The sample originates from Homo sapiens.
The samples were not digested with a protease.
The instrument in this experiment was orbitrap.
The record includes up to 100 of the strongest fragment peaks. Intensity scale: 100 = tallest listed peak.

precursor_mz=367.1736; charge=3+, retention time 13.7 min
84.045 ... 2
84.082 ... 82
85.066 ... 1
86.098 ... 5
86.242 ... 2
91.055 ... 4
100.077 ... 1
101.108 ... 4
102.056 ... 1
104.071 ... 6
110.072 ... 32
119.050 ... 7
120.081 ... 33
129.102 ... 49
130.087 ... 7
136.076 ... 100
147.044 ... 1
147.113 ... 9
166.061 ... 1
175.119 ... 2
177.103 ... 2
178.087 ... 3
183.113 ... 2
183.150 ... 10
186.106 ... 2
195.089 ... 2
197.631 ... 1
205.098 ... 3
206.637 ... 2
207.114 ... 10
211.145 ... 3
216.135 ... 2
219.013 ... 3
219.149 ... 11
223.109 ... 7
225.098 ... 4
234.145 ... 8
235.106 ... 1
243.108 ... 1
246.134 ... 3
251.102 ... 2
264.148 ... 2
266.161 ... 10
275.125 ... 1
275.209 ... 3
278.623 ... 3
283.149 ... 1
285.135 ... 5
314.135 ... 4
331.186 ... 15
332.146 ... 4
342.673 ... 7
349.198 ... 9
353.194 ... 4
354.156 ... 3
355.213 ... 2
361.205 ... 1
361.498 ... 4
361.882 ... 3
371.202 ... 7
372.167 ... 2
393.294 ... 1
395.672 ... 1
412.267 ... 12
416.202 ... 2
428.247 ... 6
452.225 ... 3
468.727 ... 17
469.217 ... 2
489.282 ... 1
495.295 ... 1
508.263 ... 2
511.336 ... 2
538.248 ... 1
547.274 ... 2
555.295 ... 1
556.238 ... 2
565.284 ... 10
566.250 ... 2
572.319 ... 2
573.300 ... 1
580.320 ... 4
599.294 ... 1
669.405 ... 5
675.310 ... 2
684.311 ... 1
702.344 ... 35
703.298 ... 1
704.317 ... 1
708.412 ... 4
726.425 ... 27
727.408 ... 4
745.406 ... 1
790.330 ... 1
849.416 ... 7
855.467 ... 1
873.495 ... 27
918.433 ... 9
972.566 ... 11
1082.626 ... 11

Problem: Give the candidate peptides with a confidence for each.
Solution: YSFHGHHSK
Match confidence: 0.99
Not ruled out: none

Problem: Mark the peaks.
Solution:
84.082  imm. K-NH3
101.108  imm. K
110.072  imm. H
120.081  imm. F
129.102  y1-H2O
130.087  y1-NH3
136.076  imm. Y
147.113  y1
177.103  y3-H2O^2+
186.106  y3^2+
195.089  int(HG)
207.114  int(SF-CO)
216.135  y2-H2O
223.109  a2
225.098  int(HS)
234.145  y2
235.106  int(SF)
251.102  b2
275.125  int(HH)
283.149  y5^2+
285.135  int(FH)
332.146  int(HGH)
342.673  y6-H2O^2+
353.194  y3-H2O
354.156  int(SFH-H2O)
361.498  precursor-NH3^3+
371.202  y3
372.167  int(SFH)
416.202  y7-H2O^2+
468.727  y8^2+
508.263  y4
547.274  y5-H2O
565.284  y5
702.344  y6
849.416  y7
918.433  y8-H2O
Apparently also in the isolation window: KVFGGTVHKK/3 at m/z 367.56, with y2 275.209, y3 412.267, b5 489.282, y4 511.336, y6 669.405, y7 726.425, y8 873.495, y9 972.566